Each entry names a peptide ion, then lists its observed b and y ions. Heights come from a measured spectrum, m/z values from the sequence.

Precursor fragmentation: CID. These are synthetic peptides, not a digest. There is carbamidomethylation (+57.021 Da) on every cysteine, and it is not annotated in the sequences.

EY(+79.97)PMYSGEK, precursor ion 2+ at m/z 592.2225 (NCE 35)
333.1768 5 y(3)
373.0795 4 b(2)
406.1864 3 y(7)++
420.2089 18 y(4)
583.2722 100 y(5)
811.3655 24 y(7)

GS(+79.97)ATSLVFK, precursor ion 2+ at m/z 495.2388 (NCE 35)
147.1128 7 y(1)
225.0271 7 b(2)
294.1812 62 y(2)
296.0642 1 b(3)
297.1865 1 y(5)++
347.7103 3 y(6)++
383.2289 2 y(7)++
393.2496 28 y(3)
397.1119 19 b(4)
466.7281 100 y(8)++
484.1439 3 b(5)
506.3337 9 y(4)
593.3657 41 y(5)
597.2280 4 b(6)
694.4134 40 y(6)
696.2964 7 b(7)
765.4505 18 y(7)
843.3648 7 b(8)

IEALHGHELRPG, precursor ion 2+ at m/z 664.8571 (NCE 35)
243.1339 12 b(2)
311.1714 4 b(6)++
314.1711 23 b(3)
329.1932 12 y(3)
354.6930 5 y(6)++
379.7008 4 b(7)++
383.2037 9 y(7)++
427.2551 6 b(4)
442.2773 47 y(4)
444.2221 3 b(8)++
451.7332 39 y(8)++
500.7642 6 b(9)++
508.2752 15 y(9)++
543.7938 92 y(10)++
564.3140 40 b(5)
571.3198 40 y(5)
578.8147 82 b(10)++
608.3151 27 y(11)++
621.3355 25 b(6)
627.3411 91 b(11)++
708.3787 27 y(6)
758.3944 11 b(7)
765.4002 100 y(7)
887.4370 36 b(8)
902.4591 66 y(8)
1000.5211 10 b(9)
1015.5432 3 y(9)
1086.5803 7 y(10)
1156.6222 8 b(10)

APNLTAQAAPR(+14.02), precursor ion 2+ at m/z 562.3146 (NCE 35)
169.0972 2 b(2)
189.1346 5 y(1)
283.1401 9 b(3)
286.1874 46 y(2)
357.2245 33 y(3)
396.2242 28 b(4)
428.2616 34 y(4)
478.2696 6 y(9)++
497.2718 24 b(5)
526.7960 41 y(10)++
556.3202 33 y(5)
568.3090 2 b(6)
627.3573 69 y(6)
696.3675 13 b(7)
728.4050 100 y(7)
767.4046 17 b(8)
838.4418 29 b(9)
841.4890 17 y(8)
935.4945 2 b(10)
955.5320 19 y(9)

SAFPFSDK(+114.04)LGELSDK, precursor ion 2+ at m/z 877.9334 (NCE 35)
349.1718 3 y(3)
462.2558 4 y(4)
591.2985 2 y(5)
648.3199 10 y(6)
676.8383 1 y(11)++
725.3646 100 y(12)++
752.3250 1 b(7)
761.4039 5 y(7)
798.8989 38 y(13)++
804.8807 1 b(14)++
834.4174 1 y(14)++
994.4629 1 b(8)
1003.5419 7 y(8)
1107.5469 3 b(9)
1118.5688 4 y(9)
1205.6008 9 y(10)
1293.6110 2 b(11)
1352.6692 3 y(11)
1406.6951 2 b(12)
1449.7220 9 y(12)

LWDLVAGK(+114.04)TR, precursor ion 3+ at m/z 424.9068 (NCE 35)
175.1190 5 y(1)
259.6559 15 y(3)++
276.1666 30 y(2)
288.1666 33 y(4)++
300.1707 56 b(2)
323.6852 95 y(5)++
373.2194 24 y(6)++
415.1976 20 b(3)
429.7614 6 y(7)++
487.2749 85 y(8)++
499.2769 2 b(8)++
518.3045 14 y(3)
528.2817 46 b(4)
575.3260 75 y(4)
580.3146 100 y(9)++
627.3501 45 b(5)
646.3631 82 y(5)
698.3872 8 b(6)
745.4315 9 y(6)
755.4086 1 b(7)
858.5156 1 y(7)

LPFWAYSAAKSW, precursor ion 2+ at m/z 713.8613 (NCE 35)
205.0972 8 y(1)
211.1441 6 b(2)
292.1292 54 y(2)
358.2125 27 b(3)
420.2242 35 y(3)
491.2613 25 y(4)
535.2587 2 y(9)++
544.2918 30 b(4)
562.2984 24 y(5)
568.3004 6 b(10)++
608.7929 20 y(10)++
611.8164 71 b(11)++
615.3289 37 b(5)
649.3304 69 y(6)
657.3193 86 y(11)++
778.3923 37 b(6)
812.3937 87 y(7)
865.4243 19 b(7)
883.4308 100 y(8)
936.4614 19 b(8)
1007.4985 51 b(9)
1069.5101 52 y(9)
1135.5935 63 b(10)
1216.5786 35 y(10)
1222.6255 32 b(11)
1313.6313 7 y(11)

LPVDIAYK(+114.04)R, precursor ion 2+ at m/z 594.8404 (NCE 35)
175.1190 2 y(1)
211.1441 6 b(2)
310.2125 5 b(3)
382.7243 3 y(5)++
417.2568 11 y(2)
425.2395 25 b(4)
489.7720 6 y(7)++
538.3235 100 b(5)
580.3202 30 y(3)
609.3607 5 b(6)
651.3573 59 y(4)
764.4413 24 y(5)
772.4240 2 b(7)
879.4683 41 y(6)
978.5367 23 y(7)
1014.5618 4 b(8)
1075.5895 3 y(8)

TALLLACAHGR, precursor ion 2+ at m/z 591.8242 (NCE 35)
173.0921 4 b(2)
175.1190 3 y(1)
232.1404 11 y(2)
286.1761 30 b(3)
300.6372 4 y(5)++
336.1557 3 y(6)++
369.1993 17 y(3)
392.6978 6 y(7)++
399.2602 26 b(4)
440.2365 21 y(4)
449.2398 30 y(8)++
476.2577 1 b(9)++
505.7818 58 y(9)++
512.3442 16 b(5)
541.3004 9 y(10)++
583.3813 38 b(6)
600.2671 44 y(5)
671.3042 100 y(6)
743.4120 3 b(7)
784.3882 84 y(7)
814.4492 5 b(8)
897.4724 27 y(8)
951.5081 19 b(9)
1008.5295 5 b(10)
1010.5564 6 y(9)

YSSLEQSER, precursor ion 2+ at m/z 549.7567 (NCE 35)
175.1190 5 y(1)
251.1026 27 b(2)
304.1616 6 y(2)
324.6510 1 y(5)++
338.1347 4 b(3)
381.1931 1 y(6)++
391.1936 25 y(3)
424.7090 13 y(7)++
451.2187 5 b(4)
468.2251 4 y(8)++
519.2521 48 y(4)
580.2613 8 b(5)
648.2947 71 y(5)
708.3199 7 b(6)
761.3788 26 y(6)
795.3519 2 b(7)
848.4108 100 y(7)
924.3945 3 b(8)
935.4429 16 y(8)